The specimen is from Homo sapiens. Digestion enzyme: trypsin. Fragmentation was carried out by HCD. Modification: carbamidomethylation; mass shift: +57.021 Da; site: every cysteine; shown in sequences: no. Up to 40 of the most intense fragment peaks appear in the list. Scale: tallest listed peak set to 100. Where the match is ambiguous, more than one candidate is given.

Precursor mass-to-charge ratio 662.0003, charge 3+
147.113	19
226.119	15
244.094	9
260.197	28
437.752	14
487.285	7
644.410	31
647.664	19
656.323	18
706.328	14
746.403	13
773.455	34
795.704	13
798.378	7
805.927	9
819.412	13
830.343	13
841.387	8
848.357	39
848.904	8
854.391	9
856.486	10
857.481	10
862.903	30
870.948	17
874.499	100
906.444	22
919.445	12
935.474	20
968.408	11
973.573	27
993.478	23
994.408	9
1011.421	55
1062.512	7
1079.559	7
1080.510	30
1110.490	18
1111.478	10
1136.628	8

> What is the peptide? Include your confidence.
{"[Carbamyl]-AEMERSTYVTEVRELK": "99%"}

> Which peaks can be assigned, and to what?
147.113 is y1, 244.094 is b2, 260.197 is y2, 437.752 is y7^2, 487.285 is y8^2, 644.410 is y5, 656.323 is precursor-17^3, 773.455 is y6, 798.378 is b13^2, 830.343 is b7-18, 848.357 is b7, 854.391 is b14-17^2, 856.486 is y7-18, 857.481 is y7-17, 862.903 is b14^2, 870.948 is y14^2, 874.499 is y7, 919.445 is b15^2, 935.474 is y15^2, 973.573 is y8, 1011.421 is b8, 1110.490 is b9, 1136.628 is y9

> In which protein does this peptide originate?
Kinectin (KTN1, Q86UP2), residues 1216 to 1231.

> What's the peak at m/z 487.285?
m/z 487.285 is assigned as y8^2, that is, the last 8 residues (VTEVRELK), charge 2+.